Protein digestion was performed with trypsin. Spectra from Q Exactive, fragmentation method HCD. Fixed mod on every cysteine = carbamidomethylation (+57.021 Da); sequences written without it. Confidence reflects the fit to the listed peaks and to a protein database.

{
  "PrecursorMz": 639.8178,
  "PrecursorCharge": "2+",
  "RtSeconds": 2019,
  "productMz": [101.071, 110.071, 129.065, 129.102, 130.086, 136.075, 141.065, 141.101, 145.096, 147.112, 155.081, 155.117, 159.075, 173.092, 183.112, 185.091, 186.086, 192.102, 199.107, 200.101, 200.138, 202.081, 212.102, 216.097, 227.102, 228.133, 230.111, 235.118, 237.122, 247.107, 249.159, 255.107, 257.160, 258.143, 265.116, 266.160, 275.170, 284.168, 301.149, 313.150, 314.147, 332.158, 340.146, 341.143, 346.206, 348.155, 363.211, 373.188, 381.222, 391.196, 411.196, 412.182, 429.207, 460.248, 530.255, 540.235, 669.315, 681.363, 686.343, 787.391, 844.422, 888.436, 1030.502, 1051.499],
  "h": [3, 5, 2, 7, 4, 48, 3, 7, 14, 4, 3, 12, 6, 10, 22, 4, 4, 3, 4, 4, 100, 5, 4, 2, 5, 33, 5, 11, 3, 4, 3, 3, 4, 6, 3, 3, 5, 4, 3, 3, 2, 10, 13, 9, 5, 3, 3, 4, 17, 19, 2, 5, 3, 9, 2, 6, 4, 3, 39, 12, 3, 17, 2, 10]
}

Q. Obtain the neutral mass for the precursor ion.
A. 1277.621 Da, the result of (m/z minus 1.00728) times 2.

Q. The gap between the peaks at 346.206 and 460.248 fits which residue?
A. Gap of 114.042 observed, consistent with residue mass 114.043 for asparagine (N).

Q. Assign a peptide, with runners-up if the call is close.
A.
1. NLYTTPENAQK 99%

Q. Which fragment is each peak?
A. {"147.11": "y1", "275.17": "y2", "346.21": "y3", "460.25": "y4", "686.34": "y6", "787.39": "y7", "888.44": "y8", "1051.50": "y9", "228.13": "b2", "391.20": "b3", "129.10": "y1-H2O", "130.09": "y1-NH3", "257.16": "y2-H2O", "258.14": "y2-NH3", "669.32": "y6-NH3", "373.19": "b3-H2O", "200.14": "a2", "186.09": "int. NA", "199.11": "int. TP", "200.10": "int. AQ", "227.10": "int. PE", "237.12": "int. YT-CO", "247.11": "int. YT-H2O", "265.12": "int. YT", "314.15": "int. NAQ", "341.14": "int. PEN", "412.18": "int. PENA", "540.24": "int. PENAQ", "101.07": "imm(Q)", "136.08": "imm(Y)"}